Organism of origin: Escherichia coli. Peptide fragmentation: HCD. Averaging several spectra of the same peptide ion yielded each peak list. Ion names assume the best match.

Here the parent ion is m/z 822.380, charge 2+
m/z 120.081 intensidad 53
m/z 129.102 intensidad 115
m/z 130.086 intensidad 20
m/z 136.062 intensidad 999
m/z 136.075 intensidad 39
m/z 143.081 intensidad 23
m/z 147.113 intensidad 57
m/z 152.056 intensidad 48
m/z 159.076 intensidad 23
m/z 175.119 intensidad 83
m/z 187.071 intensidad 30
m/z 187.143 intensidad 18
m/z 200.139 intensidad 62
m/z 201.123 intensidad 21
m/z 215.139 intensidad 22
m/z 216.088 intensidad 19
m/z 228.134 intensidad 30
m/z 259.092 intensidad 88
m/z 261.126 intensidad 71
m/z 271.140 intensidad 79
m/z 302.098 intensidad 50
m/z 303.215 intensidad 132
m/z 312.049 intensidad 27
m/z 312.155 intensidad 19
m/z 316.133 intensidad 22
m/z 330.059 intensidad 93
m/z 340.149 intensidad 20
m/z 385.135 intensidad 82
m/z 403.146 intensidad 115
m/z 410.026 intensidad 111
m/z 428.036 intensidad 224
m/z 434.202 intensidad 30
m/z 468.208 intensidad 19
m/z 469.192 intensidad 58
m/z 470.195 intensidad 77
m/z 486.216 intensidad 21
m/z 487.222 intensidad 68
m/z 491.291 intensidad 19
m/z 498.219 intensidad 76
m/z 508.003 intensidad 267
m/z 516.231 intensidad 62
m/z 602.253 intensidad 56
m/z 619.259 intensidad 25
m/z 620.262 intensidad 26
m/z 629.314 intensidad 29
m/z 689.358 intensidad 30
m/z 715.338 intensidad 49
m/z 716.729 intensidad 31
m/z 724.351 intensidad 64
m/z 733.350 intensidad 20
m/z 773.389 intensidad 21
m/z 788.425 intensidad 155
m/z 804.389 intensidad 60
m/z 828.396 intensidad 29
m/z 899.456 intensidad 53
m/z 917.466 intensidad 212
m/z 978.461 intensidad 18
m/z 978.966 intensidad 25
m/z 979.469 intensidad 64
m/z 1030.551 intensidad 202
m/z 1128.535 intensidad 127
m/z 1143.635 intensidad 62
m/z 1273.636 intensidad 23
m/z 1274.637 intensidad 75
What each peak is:
mz,ion
917.466,y8-H3PO4
1030.551,y9-H3PO4
788.425,y7-H3PO4
303.215,y2
1128.535,y9
403.146,b4
175.119,y1
385.135,b4-H2O
498.219,b5-H2O
1143.635,y10-H3PO4
516.231,b5
302.098,b3
689.358,y6-H3PO4
187.071,b2
629.314,b6
159.076,a2
773.389,prec-H3PO4 2+
491.291,y4
Peptide call: DADTLLEVS(+79.97)ETSKR (confidence 75%); DADTLLEVSETS(+79.97)KR (confidence 15%)
Protein match: Pantothenate synthetase (panC, P31663)
Protein positions: 247-260
Protein's organism: Escherichia coli